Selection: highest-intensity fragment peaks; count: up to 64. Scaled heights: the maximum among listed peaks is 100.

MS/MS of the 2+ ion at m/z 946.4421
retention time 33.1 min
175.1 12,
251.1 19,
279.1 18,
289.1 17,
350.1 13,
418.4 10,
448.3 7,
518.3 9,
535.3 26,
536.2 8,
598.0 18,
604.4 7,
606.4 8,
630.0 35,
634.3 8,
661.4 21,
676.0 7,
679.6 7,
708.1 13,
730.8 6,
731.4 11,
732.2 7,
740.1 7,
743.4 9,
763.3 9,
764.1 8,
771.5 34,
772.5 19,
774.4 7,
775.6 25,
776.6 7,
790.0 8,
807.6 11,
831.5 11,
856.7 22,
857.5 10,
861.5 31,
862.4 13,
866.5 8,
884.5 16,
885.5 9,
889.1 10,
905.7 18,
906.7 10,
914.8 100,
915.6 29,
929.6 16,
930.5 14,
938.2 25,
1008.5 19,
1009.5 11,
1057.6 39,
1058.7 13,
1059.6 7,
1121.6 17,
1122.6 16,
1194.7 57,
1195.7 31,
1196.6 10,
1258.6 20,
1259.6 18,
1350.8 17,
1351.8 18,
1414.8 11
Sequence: DYAQGVHIM[+15.9949]SLGWENR
Conf.: 0.99
Modified residues: oxidation on M9
Molecular formula: C82H122N24O26S
Calculated mass: 1890.8683 Da
Precursor mass error: +0.7 ppm
Backbone bonds with an ion: 15 of 15
Measured neutral mass: 1890.870 Da
Residues whose order the peaks leave open: none
Labelled peaks: y(1) 175.1, y(2) 289.1, y(3) 418.4, y(4) 604.4, y(5) 661.4, y(6) 774.4, y(7) 861.5, y(8) 1008.5, y(9) 1121.6, y(10) 1258.6, y(10)^2 630.0, y(11)^2 679.6, y(12) 1414.8, y(12)^2 708.1, y(14)^2 807.6, y(15)^2 889.1, b(2) 279.1, b(3) 350.1, b(5) 535.3, b(6) 634.3, b(7) 771.5, b(8) 884.5, b(5)-17 518.3, b(8)-18 866.5, a(2) 251.1, a(6) 606.4, a(7) 743.4, b(5) iso1 536.2, b(7) iso1 772.5, y(7) iso1 862.4, b(8) iso1 885.5, y(8) iso1 1009.5, y(10) iso1 1259.6

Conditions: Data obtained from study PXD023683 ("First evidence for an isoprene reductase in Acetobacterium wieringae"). Conditions of this sample: organism: enrichment culture (Acetobacterium wieringae and Comamonas sp.); material: cells; medium: H2/bicarbonate minimal medium; treatment: no isoprene; time: 10 days. Digestion protease: trypsin. The peptide ions were fragmented by HCD; the mass spectrometer was Orbitrap Fusion Lumos. MS2 resolution: low (0.5 m/z tolerance).